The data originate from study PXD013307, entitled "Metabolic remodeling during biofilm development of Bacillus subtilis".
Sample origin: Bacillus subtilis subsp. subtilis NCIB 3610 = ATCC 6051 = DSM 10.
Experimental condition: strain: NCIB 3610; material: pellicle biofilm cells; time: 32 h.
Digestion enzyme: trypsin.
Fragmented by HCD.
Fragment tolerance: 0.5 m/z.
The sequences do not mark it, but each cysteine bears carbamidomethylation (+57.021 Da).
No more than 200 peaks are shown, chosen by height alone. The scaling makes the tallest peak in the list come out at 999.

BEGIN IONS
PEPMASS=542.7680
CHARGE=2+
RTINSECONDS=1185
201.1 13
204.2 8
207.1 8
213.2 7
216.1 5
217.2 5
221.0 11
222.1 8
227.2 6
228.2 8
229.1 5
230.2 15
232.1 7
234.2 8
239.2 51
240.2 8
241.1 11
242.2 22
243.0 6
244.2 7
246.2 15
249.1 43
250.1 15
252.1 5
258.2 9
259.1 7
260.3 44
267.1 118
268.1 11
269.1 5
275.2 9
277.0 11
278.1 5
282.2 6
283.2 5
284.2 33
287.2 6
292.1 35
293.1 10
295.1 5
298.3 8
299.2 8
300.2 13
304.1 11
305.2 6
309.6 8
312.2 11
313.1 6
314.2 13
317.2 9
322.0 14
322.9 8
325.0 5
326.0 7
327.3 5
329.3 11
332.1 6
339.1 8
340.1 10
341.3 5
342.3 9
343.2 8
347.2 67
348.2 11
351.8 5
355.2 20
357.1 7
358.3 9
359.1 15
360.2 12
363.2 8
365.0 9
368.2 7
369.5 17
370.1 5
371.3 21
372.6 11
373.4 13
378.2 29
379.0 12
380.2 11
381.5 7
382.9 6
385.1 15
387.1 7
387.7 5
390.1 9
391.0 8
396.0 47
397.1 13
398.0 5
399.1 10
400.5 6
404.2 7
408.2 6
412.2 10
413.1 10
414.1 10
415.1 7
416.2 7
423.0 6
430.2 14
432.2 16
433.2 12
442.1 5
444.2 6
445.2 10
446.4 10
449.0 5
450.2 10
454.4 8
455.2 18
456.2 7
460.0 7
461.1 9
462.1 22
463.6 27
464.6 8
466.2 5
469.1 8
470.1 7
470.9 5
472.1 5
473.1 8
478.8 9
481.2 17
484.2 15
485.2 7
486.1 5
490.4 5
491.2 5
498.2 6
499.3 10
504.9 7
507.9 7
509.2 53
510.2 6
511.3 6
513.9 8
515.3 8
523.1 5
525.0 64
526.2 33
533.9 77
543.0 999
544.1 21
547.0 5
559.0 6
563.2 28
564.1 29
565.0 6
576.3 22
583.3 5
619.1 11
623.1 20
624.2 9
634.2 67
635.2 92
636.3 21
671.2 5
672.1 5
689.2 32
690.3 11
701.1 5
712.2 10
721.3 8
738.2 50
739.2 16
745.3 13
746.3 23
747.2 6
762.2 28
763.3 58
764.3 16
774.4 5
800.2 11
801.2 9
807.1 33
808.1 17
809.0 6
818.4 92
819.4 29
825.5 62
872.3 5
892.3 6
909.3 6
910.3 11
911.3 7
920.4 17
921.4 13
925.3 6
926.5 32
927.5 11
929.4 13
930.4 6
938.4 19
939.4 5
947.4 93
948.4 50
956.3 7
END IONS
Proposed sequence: HEEINDSLK
Reliability: very high, 99%
Mods: none
Elemental formula: C45H73N13O18
Calculated mass: 1083.5197 Da
Error: +1.7 ppm
Intensity explained: 26%
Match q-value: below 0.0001
Protein: Putative toxin YopC (yopC, O31935)
Residues: 17-25
Protein's organism: Bacillus subtilis
Precursor neutral mass: 1083.521 Da
Order not fixed by the main ion series: none
Fragment ions: 267.1 -> b2, 947.4 -> y8, 818.4 -> y7, 533.9 -> prec-H2O²⁺, 347.2 -> y3, 509.2 -> b4, 239.2 -> a2, 738.2 -> b6, 948.4 -> y8+i, 396.0 -> b3, 260.3 -> y2, 249.1 -> b2-H2O, 689.2 -> y6, 819.4 -> y7+i, 378.2 -> b3-H2O, 576.3 -> y5, 462.1 -> y4, 242.2 -> y2-H2O, 623.1 -> b5, 938.4 -> b8, 920.4 -> b8-H2O, 739.2 -> b6+i, 397.1 -> b3+i, 690.3 -> y6+i, 624.2 -> b5+i, 510.2 -> b4+i, 939.4 -> b8+i